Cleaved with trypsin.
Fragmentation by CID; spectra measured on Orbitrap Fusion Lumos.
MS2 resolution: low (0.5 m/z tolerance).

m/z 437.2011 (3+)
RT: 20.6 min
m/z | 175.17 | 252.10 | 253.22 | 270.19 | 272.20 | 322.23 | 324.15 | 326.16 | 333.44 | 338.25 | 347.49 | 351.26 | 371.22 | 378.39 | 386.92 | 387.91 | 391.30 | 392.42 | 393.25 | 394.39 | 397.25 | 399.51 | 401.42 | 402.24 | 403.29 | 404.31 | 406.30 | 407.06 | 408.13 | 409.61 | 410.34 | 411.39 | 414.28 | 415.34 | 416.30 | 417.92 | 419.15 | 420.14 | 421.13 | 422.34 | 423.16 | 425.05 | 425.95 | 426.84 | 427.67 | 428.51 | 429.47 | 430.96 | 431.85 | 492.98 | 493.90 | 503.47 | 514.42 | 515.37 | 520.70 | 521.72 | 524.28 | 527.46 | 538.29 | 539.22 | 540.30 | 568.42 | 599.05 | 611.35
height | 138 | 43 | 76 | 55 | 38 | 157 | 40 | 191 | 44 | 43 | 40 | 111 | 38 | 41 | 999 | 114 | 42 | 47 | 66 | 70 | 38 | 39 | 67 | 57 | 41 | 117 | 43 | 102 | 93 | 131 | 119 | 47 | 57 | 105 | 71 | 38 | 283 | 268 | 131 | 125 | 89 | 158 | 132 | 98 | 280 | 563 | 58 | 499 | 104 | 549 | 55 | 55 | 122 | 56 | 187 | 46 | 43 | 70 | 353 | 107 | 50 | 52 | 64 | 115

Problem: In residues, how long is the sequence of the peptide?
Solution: The peptide is 9 residues long.

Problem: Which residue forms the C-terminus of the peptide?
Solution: R = arginine.

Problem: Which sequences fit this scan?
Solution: IRWC(+57.02)RPDC(+47.98)R
Chance of being right: 0.90
Could also be: none

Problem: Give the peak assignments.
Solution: b5++ = 386.92; a3 = 428.51; b7++ = 492.98; y4 = 538.29; y6++ = 427.67; y2 = 326.16; y7++ = 520.70; y1 = 175.17; y4 iso1 = 539.22; b2 = 270.19